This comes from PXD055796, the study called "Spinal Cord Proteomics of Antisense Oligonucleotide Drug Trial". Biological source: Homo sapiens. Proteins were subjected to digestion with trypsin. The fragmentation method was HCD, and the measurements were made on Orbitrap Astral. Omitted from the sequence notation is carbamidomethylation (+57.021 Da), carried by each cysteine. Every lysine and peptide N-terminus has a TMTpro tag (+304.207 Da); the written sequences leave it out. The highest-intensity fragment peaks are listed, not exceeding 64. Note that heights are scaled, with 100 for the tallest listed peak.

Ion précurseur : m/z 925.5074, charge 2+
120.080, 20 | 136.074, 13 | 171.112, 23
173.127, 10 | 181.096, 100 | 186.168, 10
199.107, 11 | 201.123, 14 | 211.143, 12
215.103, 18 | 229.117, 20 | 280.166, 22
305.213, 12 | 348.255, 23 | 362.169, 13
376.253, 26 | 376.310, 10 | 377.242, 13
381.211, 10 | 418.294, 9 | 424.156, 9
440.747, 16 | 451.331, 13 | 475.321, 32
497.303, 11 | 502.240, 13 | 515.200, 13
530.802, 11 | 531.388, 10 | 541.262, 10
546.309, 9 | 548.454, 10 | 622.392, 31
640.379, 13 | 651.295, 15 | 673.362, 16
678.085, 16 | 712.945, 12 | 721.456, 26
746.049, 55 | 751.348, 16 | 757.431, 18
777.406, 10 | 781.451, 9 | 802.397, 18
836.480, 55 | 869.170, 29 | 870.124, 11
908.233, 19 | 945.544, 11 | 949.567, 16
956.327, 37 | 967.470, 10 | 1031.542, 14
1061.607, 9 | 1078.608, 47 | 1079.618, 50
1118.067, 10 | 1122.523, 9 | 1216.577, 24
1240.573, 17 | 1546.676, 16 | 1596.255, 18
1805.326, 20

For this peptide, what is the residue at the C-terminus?
V (valine).

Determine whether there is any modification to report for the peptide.
Nope.

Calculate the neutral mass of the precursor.
With 1.00728 as the proton mass, (m/z − 1.00728) × 2 = 1849.000 Da.

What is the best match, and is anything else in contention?
AVFVDLEPTVIDEV [99%]

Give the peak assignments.
376.253 b1+ +A; 475.321 b2+ +V; 622.392 b3+ +F; 721.456 b4+ +V; 836.480 b5+ +D; 949.567 b6+ +L; 1078.608 b7+ +E; 229.117 y2-H2O+; 348.255 a1+; 362.169 internal-FVD; 120.080 immonium F; 305.213 cleaved tag; 1079.618 b7+ isotope